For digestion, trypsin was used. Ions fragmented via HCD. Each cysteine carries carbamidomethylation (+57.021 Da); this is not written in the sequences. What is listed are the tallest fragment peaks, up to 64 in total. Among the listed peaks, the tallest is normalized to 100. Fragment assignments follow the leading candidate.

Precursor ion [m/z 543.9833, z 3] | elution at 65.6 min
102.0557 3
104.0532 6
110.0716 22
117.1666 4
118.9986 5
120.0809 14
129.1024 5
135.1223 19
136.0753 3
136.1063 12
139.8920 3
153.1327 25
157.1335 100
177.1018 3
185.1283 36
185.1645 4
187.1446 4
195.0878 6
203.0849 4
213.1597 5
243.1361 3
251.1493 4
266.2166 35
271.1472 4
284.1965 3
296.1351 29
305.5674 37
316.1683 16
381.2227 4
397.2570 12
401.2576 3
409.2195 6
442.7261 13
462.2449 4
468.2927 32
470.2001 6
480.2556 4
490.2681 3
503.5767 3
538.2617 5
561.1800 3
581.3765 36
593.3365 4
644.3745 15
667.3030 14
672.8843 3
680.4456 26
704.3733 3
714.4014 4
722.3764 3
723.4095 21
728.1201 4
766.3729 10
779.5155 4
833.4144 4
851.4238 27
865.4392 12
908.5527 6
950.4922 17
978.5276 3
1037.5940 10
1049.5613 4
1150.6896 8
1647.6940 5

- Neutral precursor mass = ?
  Evaluating 3 × (m/z − 1.00728) gives 1628.928 Da.

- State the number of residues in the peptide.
  The peptide has 15 residues.

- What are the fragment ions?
  153.1327 = y1 | 266.2166 = y2 | 397.2570 = y3 | 468.2927 = y4 | 581.3765 = y5 | 680.4456 = y6 | 779.5155 = y7 | 908.5527 = y8 | 1037.5940 = y9 | 1150.6896 = y10 | 644.3745 = y11^2 | 672.8843 = y12^2 | 723.4095 = y13^2 | 185.1283 = b2 | 480.2556 = b5 | 593.3365 = b6 | 722.3764 = b7 | 851.4238 = b8 | 950.4922 = b9 | 1049.5613 = b10 | 135.1223 = y1-H2O | 136.1063 = y1-NH3 | 714.4014 = y13-H2O^2 | 462.2449 = b5-H2O | 704.3733 = b7-H2O | 833.4144 = b8-H2O | 157.1335 = a2 | 185.1645 = int(VL-CO) | 195.0878 = int(GH) | 203.0849 = int(AM) | 213.1597 = int(VL) | 251.1493 = int(HL) | 284.1965 = int(VLA) | 296.1351 = int(TGH) | 316.1683 = int(LAM) | 409.2195 = int(LTGH) | 102.0557 = E immonium | 104.0532 = M immonium | 110.0716 = H immonium

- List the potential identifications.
  ALTGHLEEVVLAMLK(+6) (confident)

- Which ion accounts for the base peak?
  The ion at m/z 157.1335 is a2, corresponding to the first 2 residues (AL), charge 1+, minus CO.

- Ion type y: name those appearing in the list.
  y1, y2, y3, y4, y5, y6, y7, y8, y9, y10, y11, y12 and y13.

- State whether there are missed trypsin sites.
  No.